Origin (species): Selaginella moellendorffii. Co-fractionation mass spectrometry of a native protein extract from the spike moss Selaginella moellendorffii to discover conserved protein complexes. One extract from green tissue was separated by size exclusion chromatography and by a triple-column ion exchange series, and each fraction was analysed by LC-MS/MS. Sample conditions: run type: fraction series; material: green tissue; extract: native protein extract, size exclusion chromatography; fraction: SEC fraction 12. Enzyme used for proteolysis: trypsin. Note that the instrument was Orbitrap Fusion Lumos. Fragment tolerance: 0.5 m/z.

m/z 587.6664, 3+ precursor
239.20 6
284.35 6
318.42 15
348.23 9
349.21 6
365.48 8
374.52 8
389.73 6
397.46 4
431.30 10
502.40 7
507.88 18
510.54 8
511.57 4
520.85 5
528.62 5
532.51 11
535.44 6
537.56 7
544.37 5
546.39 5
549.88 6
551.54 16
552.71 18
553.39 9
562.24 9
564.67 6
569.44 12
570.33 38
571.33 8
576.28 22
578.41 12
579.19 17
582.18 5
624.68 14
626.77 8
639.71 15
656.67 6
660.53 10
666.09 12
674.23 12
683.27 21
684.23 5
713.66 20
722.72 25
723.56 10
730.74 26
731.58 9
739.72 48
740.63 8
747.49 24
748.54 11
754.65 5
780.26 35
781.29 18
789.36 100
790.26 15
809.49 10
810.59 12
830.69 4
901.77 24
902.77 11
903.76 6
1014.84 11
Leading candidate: ALVILEDFLSQTLGNK
Confidence in the match: 99%
Other possibilities: none found
Modifications: none
Elemental formula: C80H133N19O25
Calculated mass: 1759.9720 Da
Mass error: +3.0 ppm
Share of listed intensity explained: 56%
Cleavages seen: 12 of 15
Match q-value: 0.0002
Residues the ladder does not order: A1-L2, G14-K16
Annotation: 789.36 = y14(2+), 739.72 = y13(2+), 780.26 = y14-H2O(2+), 722.72 = b13(2+), 747.49 = y7, 901.77 = b8, 683.27 = y12(2+), 713.66 = b13-H2O(2+), 507.88 = b9(2+), 551.54 = b10(2+), 318.42 = y3, 639.71 = b6, 674.23 = y12-H2O(2+), 666.09 = b12(2+), 1014.84 = b9, 748.54 = y7 iso1, 902.77 = b8 iso1, 532.51 = y5, 660.53 = y6, 562.24 = y10(2+), 374.52 = y7(2+), 626.77 = y11(2+), 510.54 = b5, 284.35 = b3, 754.65 = b7, 397.46 = b4